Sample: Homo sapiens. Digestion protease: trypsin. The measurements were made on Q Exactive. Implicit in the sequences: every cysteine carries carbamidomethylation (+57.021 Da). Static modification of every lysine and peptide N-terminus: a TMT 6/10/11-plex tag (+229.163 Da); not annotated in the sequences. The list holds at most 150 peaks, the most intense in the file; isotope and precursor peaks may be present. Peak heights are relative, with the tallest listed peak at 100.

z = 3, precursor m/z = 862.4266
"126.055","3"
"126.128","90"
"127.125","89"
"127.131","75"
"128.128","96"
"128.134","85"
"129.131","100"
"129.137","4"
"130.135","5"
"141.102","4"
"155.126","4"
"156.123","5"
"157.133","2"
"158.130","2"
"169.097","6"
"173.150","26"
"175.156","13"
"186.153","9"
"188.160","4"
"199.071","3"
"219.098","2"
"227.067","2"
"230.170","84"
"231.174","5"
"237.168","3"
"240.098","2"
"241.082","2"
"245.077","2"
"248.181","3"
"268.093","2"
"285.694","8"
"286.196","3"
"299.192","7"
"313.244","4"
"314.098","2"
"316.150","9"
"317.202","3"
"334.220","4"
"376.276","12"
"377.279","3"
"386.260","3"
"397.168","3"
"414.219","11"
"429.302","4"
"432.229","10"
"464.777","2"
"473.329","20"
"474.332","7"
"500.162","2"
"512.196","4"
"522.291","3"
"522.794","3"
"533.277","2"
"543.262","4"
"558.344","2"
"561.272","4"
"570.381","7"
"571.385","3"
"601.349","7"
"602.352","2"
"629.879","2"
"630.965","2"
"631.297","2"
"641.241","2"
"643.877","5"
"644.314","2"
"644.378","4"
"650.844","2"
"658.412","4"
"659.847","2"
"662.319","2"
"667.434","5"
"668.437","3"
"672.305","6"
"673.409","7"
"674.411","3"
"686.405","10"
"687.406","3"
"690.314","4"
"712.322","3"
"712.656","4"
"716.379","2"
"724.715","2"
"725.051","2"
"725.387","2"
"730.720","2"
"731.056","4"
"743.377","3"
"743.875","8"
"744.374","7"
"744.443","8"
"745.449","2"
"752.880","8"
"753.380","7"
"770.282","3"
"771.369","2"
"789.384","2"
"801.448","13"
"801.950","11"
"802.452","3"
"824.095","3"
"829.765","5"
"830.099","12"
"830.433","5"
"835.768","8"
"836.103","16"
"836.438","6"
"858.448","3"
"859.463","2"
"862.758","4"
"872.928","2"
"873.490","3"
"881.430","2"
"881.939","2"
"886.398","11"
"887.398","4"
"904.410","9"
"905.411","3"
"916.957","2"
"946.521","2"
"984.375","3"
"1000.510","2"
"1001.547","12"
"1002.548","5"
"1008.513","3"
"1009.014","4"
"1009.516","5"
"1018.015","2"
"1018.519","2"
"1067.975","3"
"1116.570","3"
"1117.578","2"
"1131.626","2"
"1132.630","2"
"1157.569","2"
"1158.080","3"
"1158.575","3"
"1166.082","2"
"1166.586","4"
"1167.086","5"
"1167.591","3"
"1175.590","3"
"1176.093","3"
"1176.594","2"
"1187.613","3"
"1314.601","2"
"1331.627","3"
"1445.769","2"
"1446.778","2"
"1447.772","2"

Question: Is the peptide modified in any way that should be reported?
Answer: Yes, it carries phosphorylation on S1.

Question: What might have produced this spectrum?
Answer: S(+79.97)DEEVDGKADGAEAKPAE
Confidence in the match: 99%

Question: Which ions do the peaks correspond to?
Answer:
126.128	reporter ion
127.125	reporter ion
127.131	reporter ion
128.128	reporter ion
128.134	reporter ion
129.131	reporter ion
129.137	reporter ion
130.135	reporter ion
219.098	y2
230.170	whole tag
231.174	whole tag 13C
316.150	y3
397.168	b1
414.219	b2-H3PO4
512.196	b2
543.262	b3-H3PO4
558.344	internal-EAK
601.349	internal-DGKA
602.352	internal-DGKA 13C
641.241	b3
650.844	b8-H3PO4++
672.305	b4-H3PO4
673.409	y4
674.411	y4 13C
743.875	b10-H3PO4++
744.374	b10-H3PO4++ 13C
744.443	y5
745.449	y5 13C
770.282	b4
771.369	b5-H3PO4
801.448	y12++
801.950	y12++ 13C
802.452	y12++ 13C2
829.765	precursor-H3PO4+++
830.099	precursor-H3PO4+++ 13C
830.433	precursor-H3PO4+++ 13C2
873.490	y6
886.398	b6-H3PO4
887.398	b6-H3PO4 13C
984.375	b6
1001.547	y8
1002.548	y8 13C
1116.570	y9
1117.578	y9 13C
1187.613	y10

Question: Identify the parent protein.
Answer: Myosin-9 (MYH9, P35579), residues 1943 to 1960.